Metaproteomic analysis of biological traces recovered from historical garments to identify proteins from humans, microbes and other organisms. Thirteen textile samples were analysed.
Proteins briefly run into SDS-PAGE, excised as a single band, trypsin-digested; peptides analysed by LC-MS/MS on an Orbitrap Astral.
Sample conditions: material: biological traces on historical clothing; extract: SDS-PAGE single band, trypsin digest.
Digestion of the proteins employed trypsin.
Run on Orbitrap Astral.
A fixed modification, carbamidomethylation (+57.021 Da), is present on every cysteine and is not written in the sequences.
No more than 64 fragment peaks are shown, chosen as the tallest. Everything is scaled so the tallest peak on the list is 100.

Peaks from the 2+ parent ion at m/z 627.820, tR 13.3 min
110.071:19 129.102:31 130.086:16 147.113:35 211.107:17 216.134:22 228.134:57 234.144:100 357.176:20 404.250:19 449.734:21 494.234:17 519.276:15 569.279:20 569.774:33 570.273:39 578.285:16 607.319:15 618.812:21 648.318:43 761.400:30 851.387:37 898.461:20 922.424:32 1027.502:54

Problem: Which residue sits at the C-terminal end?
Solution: That is lysine (K).

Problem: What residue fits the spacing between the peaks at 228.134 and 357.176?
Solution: The interval measures 129.042 and matches glutamate (E), residue mass 129.043.

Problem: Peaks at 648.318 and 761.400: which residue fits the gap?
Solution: With a residue mass of 113.084, leucine or isoleucine (L/I) matches the gap of 113.082.

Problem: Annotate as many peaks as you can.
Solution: 147.113 is y1; 234.144 is y2; 404.250 is y4; 519.276 is y5; 648.318 is y6; 761.400 is y7; 898.461 is y8; 449.734 is y8²⁺; 1027.502 is y9; 578.285 is y10²⁺; 228.134 is b2; 357.176 is b3; 494.234 is b4; 607.319 is b5; 851.387 is b7; 922.424 is b8; 129.102 is y1-H2O; 130.086 is y1-NH3; 216.134 is y2-H2O; 569.279 is y10-H2O²⁺; 569.774 is y10-NH3²⁺; 211.107 is b2-NH3; 618.812 is precursor-H2O²⁺; 110.071 is imm. H; 570.273 is y10-NH3²⁺ M+1

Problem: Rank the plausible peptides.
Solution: VQEHIEDAVSK (prob. 99%)

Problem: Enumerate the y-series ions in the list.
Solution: y1, y2, y4, y5, y6, y7, y8, y9 and y10.

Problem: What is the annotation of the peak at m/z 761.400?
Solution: m/z 761.400 = y7; the last 7 residues (IEDAVSK), charge 1+.